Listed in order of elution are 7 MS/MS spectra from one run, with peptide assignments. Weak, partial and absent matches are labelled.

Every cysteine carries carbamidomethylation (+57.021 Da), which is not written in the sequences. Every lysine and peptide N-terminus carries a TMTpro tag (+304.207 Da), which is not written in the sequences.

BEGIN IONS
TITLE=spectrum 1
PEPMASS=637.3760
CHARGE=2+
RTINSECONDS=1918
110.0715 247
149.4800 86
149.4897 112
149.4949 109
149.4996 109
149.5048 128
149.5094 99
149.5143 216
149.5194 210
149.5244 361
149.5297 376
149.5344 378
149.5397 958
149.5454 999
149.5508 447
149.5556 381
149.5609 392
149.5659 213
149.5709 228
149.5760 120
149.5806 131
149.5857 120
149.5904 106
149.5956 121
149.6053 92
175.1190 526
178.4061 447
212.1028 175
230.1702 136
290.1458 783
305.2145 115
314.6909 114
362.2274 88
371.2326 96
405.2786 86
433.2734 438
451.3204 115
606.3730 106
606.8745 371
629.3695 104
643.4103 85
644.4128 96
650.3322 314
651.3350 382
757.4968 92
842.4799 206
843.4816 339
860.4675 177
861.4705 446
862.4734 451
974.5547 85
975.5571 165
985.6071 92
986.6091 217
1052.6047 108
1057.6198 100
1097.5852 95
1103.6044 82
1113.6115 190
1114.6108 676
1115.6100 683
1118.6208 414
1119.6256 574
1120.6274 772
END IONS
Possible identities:
#1 QPLLLDDR: 0.30
Peak assignments:
ion	m/z
y2	290.15
y1	175.12
b1	433.27
intact tag	305.21
a1	405.28
b3	643.41

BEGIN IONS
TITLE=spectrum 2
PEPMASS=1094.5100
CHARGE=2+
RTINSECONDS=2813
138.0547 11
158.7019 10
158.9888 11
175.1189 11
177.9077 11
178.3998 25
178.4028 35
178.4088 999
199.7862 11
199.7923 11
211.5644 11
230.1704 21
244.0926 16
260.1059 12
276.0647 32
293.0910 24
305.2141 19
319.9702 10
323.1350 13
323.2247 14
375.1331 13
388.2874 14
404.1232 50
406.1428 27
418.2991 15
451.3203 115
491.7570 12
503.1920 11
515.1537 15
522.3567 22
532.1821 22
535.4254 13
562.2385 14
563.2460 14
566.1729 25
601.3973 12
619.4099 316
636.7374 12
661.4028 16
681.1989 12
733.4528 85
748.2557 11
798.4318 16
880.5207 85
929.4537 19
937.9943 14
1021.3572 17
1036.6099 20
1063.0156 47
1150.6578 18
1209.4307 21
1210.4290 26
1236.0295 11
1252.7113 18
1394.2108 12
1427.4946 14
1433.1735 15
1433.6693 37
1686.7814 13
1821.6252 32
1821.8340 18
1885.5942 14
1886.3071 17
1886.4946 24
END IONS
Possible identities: no confident match

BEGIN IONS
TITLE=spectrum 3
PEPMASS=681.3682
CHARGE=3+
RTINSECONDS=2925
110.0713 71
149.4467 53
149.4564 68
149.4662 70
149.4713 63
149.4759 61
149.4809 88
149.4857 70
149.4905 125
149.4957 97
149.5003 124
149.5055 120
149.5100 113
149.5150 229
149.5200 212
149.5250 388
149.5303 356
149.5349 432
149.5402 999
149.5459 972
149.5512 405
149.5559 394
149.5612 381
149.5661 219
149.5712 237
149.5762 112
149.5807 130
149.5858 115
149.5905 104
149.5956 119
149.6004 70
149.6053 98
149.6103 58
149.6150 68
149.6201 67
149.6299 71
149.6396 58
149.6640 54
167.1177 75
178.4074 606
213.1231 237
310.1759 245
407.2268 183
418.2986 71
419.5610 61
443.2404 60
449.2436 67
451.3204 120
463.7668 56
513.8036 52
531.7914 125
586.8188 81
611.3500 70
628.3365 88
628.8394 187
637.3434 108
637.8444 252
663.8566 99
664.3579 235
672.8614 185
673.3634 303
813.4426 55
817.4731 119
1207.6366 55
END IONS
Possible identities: no reliable match

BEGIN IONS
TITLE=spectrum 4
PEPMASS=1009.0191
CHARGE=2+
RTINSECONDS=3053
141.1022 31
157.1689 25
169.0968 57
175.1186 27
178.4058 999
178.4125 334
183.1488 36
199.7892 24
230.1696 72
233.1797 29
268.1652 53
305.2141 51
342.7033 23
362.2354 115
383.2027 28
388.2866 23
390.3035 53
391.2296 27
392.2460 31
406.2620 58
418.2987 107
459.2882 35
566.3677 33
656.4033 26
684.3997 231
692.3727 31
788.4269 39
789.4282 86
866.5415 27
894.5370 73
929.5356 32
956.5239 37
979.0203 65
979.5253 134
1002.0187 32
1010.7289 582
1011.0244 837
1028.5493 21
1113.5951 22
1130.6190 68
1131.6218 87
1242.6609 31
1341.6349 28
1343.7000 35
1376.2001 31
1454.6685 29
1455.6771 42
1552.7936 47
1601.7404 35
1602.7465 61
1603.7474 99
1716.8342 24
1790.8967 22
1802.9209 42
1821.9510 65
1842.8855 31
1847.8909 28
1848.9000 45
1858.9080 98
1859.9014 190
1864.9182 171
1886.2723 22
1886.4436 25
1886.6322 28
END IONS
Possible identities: none found

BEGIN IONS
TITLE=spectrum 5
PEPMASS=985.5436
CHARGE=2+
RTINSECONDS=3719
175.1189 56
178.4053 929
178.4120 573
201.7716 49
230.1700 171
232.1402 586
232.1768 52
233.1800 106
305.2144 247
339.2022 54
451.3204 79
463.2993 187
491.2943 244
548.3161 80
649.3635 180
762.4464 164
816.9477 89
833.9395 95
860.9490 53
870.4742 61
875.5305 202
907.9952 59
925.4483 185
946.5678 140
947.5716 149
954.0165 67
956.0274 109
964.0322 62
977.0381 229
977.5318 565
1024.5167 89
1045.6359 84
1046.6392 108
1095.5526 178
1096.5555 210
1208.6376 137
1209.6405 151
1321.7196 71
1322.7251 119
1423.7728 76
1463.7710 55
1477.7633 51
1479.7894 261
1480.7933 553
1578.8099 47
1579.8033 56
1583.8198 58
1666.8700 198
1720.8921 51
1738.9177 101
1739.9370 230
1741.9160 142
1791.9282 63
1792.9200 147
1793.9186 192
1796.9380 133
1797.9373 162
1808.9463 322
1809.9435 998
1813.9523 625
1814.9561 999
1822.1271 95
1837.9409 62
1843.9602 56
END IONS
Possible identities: unidentified

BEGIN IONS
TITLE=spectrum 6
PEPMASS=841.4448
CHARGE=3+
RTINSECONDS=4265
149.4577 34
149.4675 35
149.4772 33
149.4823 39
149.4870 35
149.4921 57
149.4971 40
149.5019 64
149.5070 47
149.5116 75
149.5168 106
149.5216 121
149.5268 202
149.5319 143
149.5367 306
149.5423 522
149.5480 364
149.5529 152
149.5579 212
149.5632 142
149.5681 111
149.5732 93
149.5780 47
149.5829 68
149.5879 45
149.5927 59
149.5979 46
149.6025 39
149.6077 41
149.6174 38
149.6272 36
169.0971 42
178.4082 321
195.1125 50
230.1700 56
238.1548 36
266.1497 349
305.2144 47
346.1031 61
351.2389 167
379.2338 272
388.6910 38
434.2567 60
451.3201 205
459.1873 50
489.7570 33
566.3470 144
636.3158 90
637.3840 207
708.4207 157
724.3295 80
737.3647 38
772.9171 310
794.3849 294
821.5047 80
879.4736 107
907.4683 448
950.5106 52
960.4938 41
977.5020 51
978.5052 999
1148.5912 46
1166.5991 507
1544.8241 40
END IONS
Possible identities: no peptide assigned

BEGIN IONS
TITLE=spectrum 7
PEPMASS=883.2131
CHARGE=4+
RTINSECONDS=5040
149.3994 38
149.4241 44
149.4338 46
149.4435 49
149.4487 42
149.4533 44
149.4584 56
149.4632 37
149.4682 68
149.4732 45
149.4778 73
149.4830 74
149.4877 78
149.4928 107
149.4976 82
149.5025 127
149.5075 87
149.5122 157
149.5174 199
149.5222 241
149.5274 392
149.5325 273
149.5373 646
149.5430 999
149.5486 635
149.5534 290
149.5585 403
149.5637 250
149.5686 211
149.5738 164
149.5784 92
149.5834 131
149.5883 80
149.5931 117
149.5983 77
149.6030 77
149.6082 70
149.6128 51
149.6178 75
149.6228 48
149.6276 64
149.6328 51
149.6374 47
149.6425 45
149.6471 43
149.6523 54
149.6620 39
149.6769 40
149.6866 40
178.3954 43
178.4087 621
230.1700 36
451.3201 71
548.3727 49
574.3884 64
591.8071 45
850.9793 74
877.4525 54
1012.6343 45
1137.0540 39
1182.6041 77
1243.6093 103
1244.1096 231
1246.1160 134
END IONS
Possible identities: unassigned

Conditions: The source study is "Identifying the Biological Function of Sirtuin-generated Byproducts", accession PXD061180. Taxonomy: Homo sapiens. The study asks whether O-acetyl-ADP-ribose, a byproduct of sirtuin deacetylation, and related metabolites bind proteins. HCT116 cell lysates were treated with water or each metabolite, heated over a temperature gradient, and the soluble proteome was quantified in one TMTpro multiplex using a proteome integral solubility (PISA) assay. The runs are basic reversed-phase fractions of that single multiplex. Sample details: strain: HCT116; material: cell lysate; extract: soluble fraction after 48-58 °C heat gradient; multiplexed treatments: water control, O-acetyl-ADP-ribose, ADP-ribose, nicotinamide, NAD, AMP (1 mM each). The digesting enzyme was trypsin. The mass spectrometer used was Orbitrap Fusion Lumos, with HCD as the fragmentation method.